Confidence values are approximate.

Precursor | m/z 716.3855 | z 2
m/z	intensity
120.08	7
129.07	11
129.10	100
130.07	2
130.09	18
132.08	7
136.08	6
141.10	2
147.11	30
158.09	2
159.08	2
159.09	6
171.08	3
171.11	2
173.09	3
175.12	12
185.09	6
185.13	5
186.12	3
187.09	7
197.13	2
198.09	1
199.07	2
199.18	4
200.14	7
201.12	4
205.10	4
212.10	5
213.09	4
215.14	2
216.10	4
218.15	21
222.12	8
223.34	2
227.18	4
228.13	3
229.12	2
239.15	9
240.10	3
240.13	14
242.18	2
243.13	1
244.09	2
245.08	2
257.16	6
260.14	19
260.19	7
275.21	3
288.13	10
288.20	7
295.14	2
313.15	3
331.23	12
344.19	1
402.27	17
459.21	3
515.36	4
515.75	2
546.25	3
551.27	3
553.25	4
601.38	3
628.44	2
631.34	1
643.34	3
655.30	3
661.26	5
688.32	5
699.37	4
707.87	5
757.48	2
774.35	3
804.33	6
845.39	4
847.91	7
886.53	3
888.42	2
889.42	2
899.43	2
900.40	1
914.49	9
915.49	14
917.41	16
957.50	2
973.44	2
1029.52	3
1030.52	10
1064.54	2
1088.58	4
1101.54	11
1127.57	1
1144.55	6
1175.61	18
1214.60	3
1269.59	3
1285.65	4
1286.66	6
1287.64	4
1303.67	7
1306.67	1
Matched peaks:
mz,ion
147.11,y1
218.15,y2
331.23,y3
402.27,y4
515.36,y5
628.44,y6
757.48,y7
886.53,y8
1088.58,y10
1175.61,y11
1303.67,y12
257.16,b2
344.19,b3
546.25,b5
804.33,b7
917.41,b8
459.21,b8 2+
1030.52,b9
515.75,b9 2+
1101.54,b10
551.27,b10 2+
1214.60,b11
1285.65,b12
643.34,b12 2+
129.10,y1-H2O
130.09,y1-NH3
200.14,y2-H2O
201.12,y2-NH3
1286.66,y12-NH3
239.15,b2-H2O
240.13,b2-NH3
900.40,b8-NH3
889.42,a8
707.87,prec-NH3 2+
Ranked matches: {"KQSSDEELIALAK": "high"}
PTMs: none
Formula: C61H106N16O23
Theoretical neutral mass: 1430.7617 Da
Precursor error: -3.6 ppm
Backbone bonds with an ion: 11 of 12
Protein match: Transcription elongation factor A protein 2 (Tcea2, Q9QVN7)
Species: Mus musculus
Precursor neutral mass: 1430.756 Da
Stretches of unproven order: S4-D5

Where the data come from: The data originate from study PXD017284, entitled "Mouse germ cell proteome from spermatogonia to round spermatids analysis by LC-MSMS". Source organism: Mus musculus. The sample: material: male germ cells; time: round spermatids; fraction: fraction 1. Peptides were generated by digestion with trypsin. Fragmentation was carried out by HCD, with Q Exactive HF as the instrument.